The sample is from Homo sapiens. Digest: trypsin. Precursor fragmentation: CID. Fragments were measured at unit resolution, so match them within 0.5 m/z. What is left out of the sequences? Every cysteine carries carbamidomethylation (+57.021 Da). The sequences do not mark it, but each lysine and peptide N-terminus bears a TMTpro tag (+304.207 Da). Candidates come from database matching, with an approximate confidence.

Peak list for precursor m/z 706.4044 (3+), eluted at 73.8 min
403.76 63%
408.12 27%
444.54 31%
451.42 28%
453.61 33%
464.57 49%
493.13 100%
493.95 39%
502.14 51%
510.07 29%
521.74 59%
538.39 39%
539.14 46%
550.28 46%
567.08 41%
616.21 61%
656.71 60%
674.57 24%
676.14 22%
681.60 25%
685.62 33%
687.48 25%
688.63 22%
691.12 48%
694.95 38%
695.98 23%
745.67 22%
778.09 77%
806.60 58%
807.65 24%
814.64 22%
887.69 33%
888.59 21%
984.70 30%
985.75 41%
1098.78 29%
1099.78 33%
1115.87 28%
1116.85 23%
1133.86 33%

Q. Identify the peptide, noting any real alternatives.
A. {"GGLVGQAPMPVPEEK": "very strong"}

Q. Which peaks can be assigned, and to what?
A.
451.42	y_1 +K
806.60	y_4 +PEE
453.61	y_5++ +V
502.14	y_6++ +P
1133.86	y_7 +M
616.21	y_8++ +P
887.69	b_7
444.54	b_7++
984.70	b_8 +P
493.13	b_8++
1115.87	b_9 +M
656.71	b_11++ +PV
807.65	y_4 M+1
888.59	b_7 M+1
1116.85	b_9 M+1